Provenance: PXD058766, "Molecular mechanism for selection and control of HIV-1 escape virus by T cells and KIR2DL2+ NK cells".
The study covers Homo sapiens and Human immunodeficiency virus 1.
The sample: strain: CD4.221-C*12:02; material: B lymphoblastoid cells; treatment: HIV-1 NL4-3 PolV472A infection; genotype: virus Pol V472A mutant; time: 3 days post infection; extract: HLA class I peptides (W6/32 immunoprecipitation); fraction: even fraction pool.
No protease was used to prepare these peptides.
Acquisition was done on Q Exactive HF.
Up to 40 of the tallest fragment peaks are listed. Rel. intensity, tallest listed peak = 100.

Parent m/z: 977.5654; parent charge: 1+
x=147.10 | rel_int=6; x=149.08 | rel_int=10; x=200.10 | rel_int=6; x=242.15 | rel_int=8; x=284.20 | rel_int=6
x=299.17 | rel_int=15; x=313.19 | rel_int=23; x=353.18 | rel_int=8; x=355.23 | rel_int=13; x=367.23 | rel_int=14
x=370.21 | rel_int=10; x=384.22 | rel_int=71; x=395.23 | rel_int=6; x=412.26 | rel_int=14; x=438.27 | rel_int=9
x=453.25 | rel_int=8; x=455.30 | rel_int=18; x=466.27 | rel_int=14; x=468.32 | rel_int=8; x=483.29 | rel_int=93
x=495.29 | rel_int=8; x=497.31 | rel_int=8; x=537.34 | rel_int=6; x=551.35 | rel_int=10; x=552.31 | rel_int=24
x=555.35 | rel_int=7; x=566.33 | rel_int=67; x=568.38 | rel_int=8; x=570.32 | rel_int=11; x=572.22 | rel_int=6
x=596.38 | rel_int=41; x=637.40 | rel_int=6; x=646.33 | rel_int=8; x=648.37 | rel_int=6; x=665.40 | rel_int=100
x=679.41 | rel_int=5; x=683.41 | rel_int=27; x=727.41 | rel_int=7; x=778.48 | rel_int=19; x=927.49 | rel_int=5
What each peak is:
* 313.19 = b3 +AIQ
* 384.22 = b4 +A
* 483.29 = b5 +V
* 596.38 = b6 +L
* 683.41 = b7 +S
* 466.27 = b5-NH3
* 778.48 = b8-H2O
* 455.30 = a5
* 568.38 = a6
* 200.10 = internal-QA
* 242.15 = internal-IQ
* 284.20 = internal-AVL
* 299.17 = internal-QAV
* 412.26 = internal-IQAV
Sequences that fit: {"AIQAVLSLY": "high, 99%"}
Monoisotopic mass: 976.5593 Da
Precursor error: -1.2 ppm
Share of listed intensity explained: 49%
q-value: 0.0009
Neutral mass: 976.558 Da